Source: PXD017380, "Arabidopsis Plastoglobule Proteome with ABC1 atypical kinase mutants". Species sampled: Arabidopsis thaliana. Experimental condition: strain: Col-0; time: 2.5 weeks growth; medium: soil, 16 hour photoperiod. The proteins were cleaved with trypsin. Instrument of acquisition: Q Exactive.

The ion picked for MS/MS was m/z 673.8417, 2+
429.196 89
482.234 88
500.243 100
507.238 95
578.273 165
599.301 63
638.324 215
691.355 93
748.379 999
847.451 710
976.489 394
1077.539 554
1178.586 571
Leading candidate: APTTEVGLATAC[Carbamidomethyl]R
Match probability: 0.99
Mods: carbamidomethylation on C12; Calculated monoisotopic mass: 1345.6660 Da; Error: +2.1 ppm; Share of listed intensity explained: 98%; Bonds covered: 9 of 12; Order taken from the database: T10-R13
Fragment annotation:
internal PTTE	429.20
b5	500.24
y4	507.24
y5	578.27
b6	599.30
y12++	638.32
y6	691.36
y7	748.38
y8	847.45
y9	976.49
y10	1077.54
y11	1178.59